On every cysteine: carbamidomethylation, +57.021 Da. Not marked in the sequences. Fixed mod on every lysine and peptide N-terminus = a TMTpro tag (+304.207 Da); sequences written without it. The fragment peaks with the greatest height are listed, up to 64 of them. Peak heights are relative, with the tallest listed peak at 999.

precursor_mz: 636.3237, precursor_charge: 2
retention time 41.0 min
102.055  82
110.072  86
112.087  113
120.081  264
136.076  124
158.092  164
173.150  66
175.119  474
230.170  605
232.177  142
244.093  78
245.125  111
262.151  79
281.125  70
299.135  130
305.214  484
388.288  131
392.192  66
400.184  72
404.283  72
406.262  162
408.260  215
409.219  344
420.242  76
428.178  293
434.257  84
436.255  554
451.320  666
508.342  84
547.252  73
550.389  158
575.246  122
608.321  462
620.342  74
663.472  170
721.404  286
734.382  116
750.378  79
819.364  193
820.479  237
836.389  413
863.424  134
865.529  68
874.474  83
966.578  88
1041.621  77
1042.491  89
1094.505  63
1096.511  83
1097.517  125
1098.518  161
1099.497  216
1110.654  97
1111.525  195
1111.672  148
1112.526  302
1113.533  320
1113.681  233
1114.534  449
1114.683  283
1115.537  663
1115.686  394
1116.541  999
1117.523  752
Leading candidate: MPSNEFSR - 99%
Monoisotopic mass: 1270.6301 Da
Backbone bonds with an ion: 6 of 7
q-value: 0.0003
Protein match: Proliferating cellular nuclear antigen 1 (PCNA, Q9M7Q7)
Stretches of unproven order: P2-S3
Assigned peaks:
ion	m/z
b1+	436.255
tag ion	305.214
y1+	175.119
y7+	836.389
y3+	409.219
int. PSNE	428.178
F immonium	120.081
a1+	408.260
y7-NH3+	819.364
y1-NH3+	158.092
b7+ isotope	1098.518
b5+	863.424
int. PSN	299.135
b7+	1097.517
int. PSNEF	575.246
b4+	734.382
R-NH3 immonium	112.087
y2-NH3+	245.125
E immonium	102.055
y2+	262.151
b3+	620.342
int. PSN-H2O	281.125
y3-NH3+	392.192

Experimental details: The sample material stems from Arabidopsis thaliana. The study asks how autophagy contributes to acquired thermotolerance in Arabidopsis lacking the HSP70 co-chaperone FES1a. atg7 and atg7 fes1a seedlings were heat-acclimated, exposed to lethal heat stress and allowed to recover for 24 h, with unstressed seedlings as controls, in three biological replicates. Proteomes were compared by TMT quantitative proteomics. Experimental condition: material: seedlings; medium: MS solid medium. Protease: trypsin. Instrument: Q Exactive HF (fragmentation by HCD).